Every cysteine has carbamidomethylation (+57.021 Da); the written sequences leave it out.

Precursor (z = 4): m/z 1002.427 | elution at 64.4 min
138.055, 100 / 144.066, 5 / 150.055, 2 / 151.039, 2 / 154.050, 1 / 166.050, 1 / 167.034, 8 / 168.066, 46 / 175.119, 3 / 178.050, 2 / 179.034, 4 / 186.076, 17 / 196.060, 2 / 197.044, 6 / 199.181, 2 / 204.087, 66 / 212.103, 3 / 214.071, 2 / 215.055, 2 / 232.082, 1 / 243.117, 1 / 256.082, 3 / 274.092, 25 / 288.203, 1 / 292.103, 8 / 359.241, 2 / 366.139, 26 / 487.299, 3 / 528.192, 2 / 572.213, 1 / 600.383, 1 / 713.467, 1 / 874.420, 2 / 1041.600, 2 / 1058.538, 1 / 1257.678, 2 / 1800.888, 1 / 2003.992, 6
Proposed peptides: no reliable match

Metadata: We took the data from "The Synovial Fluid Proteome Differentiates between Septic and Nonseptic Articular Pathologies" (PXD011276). Origin (species): Equus caballus. Digestion of the proteins employed trypsin. Spectrometer: Q Exactive.